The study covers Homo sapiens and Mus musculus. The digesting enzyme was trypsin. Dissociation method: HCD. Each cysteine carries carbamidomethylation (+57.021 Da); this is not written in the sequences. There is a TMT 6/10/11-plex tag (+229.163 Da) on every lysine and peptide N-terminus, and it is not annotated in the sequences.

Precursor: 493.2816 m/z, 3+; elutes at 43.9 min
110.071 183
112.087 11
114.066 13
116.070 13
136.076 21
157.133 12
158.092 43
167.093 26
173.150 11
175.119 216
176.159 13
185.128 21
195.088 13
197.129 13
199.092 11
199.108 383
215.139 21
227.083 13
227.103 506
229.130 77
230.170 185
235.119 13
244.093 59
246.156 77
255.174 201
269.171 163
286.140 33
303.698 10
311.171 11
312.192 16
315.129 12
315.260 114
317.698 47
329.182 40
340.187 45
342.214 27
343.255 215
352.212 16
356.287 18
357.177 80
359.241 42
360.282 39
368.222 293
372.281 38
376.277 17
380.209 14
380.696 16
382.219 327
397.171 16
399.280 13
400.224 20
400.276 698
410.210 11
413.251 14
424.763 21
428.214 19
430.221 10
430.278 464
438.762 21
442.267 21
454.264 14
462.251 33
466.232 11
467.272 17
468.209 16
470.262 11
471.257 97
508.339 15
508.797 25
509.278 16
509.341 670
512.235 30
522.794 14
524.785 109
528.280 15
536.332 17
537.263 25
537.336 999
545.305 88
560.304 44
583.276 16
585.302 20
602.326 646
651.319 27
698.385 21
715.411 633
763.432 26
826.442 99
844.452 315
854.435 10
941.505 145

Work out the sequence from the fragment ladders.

Precursor m/z 493.2816 at 3+ works out to 1476.823 Da neutral mass.

From a start of water plus a proton (19.018), the y ions read from the C-terminal end:
y1 175.119: +156.101 = R
y2 246.156: +71.037 = A
y3 359.241: +113.085 = L/I
y4 430.278: +71.037 = A
y5 545.305: +115.027 = D
y6 602.326: +57.021 = G
y7 715.411: +113.085 = L/I
y8 844.452: +129.041 = E
y9 941.505: +97.053 = P
MH+ - last y ion: 536.33 = an unread stretch

Start at 1.007 (a proton) and follow the b series from the N-terminus:
b1 343.255: +342.248 = L/I with the terminal +229.16
b2 400.276: +57.021 = G
b3 537.336: +137.060 = H
b5 763.432: +226.096 = a gap that may be E + P (this step gives no order)

It matches LGHPEIGDAIAR, which is 1476.825 Da by calculation. The mass differences alone cannot distinguish L from I.

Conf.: 0.99
Labelled peaks: [(110.071, "immonium H"), (112.087, "immonium R-NH3"), (157.133, "int. AI-CO"), (158.092, "y1-NH3"), (167.093, "int. GH-CO"), (175.119, "y1"), (185.128, "int. AI"), (195.088, "int. GH"), (199.108, "int. PE-CO"), (227.103, "int. PE"), (229.130, "y2-NH3"), (230.170, "cleaved tag"), (235.119, "int. HP"), (244.093, "int. GDA"), (246.156, "y2"), (269.171, "b3²⁺"), (286.140, "int. IGD"), (315.260, "a1"), (317.698, "b4²⁺"), (340.187, "int. PEI"), (342.214, "y3-NH3"), (343.255, "b1"), (357.177, "int. IGDA"), (359.241, "y3"), (372.281, "a2"), (382.219, "b5²⁺"), (400.276, "b2"), (413.251, "y4-NH3"), (430.278, "y4"), (438.762, "b6²⁺"), (462.251, "y9-H2O²⁺"), (467.272, "b7²⁺"), (471.257, "y9²⁺"), (509.341, "a3"), (512.235, "int. PEIGD"), (524.785, "b8²⁺"), (528.280, "y5-NH3"), (537.336, "b3"), (545.305, "y5"), (560.304, "b9²⁺"), (583.276, "int. PEIGDA"), (585.302, "y6-NH3"), (602.326, "y6"), (698.385, "y7-NH3"), (715.411, "y7"), (763.432, "b5"), (826.442, "y8-H2O"), (844.452, "y8"), (941.505, "y9")]